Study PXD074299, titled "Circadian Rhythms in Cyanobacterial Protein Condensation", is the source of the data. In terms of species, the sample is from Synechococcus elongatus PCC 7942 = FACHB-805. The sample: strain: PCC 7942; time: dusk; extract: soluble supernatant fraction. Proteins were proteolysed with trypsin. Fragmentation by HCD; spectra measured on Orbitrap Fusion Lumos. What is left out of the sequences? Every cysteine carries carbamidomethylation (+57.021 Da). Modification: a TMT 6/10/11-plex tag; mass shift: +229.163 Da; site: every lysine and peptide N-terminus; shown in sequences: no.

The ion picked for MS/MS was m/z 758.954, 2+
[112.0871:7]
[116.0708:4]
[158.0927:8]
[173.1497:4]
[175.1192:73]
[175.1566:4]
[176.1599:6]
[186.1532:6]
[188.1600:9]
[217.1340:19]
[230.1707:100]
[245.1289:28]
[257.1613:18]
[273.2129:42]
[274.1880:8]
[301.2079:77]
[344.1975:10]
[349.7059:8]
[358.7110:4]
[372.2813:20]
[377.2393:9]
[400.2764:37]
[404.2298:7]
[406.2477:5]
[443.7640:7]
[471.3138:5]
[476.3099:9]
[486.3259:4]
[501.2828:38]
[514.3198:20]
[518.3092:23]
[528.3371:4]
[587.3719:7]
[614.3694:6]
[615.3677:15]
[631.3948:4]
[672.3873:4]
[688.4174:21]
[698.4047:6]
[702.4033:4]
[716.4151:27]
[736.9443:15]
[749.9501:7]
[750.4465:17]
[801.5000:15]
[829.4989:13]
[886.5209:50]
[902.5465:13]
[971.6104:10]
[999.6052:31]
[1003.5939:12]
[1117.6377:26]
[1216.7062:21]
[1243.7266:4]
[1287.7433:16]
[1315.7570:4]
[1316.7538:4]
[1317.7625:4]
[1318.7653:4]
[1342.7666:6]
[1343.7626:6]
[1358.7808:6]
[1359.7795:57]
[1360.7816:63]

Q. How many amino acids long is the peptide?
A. Residue count: 12.

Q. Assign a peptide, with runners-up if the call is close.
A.
1. AVNTTIGLPFVR - 0.99

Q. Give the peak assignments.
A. 112.0871 imm(R-NH3) | 158.0927 y(1)-NH3 | 175.1192 y(1) | 217.1340 PF-CO internal | 230.1707 cleaved tag | 245.1289 PF internal | 257.1613 y(2)-NH3 | 273.2129 a(1) | 274.1880 y(2) | 301.2079 b(1) | 344.1975 PFV internal | 372.2813 a(2) | 400.2764 b(2) | 404.2298 y(3)-NH3 | 486.3259 a(3) | 501.2828 y(4)-NH3 | 514.3198 b(3) | 518.3092 y(4) | 587.3719 a(4) | 614.3694 y(5)-NH3 | 615.3677 b(4) | 631.3948 y(5) | 688.4174 y(6) | 698.4047 b(5)-H2O | 716.4151 b(5) | 749.9501 parent-H2O 2+ | 750.4465 parent-NH3 2+ | 801.5000 y(7) | 829.4989 b(6) | 886.5209 b(7) | 902.5465 y(8) | 971.6104 a(8) | 999.6052 b(8) | 1003.5939 y(9) | 1117.6377 y(10) | 1216.7062 y(11) | 1243.7266 b(10)

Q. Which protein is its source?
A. 4-hydroxythreonine-4-phosphate dehydrogenase (pdxA, Q31Q33), residues 296 to 307.

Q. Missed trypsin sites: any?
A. None present.